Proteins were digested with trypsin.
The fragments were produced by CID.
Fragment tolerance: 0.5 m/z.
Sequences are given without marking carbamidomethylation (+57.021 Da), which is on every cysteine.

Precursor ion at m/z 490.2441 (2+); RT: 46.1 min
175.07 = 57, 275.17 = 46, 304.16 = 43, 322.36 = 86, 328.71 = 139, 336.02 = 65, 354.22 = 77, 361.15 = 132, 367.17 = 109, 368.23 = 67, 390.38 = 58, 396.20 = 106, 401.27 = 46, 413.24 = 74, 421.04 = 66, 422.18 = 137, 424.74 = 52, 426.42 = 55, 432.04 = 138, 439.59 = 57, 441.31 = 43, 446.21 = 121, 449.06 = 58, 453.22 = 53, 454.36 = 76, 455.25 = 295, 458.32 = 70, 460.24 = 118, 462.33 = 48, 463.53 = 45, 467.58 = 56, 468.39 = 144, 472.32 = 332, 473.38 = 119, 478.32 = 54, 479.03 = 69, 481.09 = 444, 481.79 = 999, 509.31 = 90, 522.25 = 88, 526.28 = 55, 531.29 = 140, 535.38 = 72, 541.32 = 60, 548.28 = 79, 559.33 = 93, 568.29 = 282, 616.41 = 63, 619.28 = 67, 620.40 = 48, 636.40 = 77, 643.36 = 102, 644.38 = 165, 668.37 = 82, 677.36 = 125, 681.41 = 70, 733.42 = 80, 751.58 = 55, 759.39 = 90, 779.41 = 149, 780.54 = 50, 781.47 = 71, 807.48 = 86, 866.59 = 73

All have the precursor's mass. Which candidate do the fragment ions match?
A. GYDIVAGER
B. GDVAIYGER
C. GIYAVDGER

(A)

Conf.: secure, 99%
Explained peaks:
- 175.07: y1
- 304.16: y2
- 336.02: b3
- 361.15: y3
- 481.09: parent-H2O^2
- 531.29: y5
- 548.28: b5
- 619.28: b6
- 644.38: y6
- 759.39: y7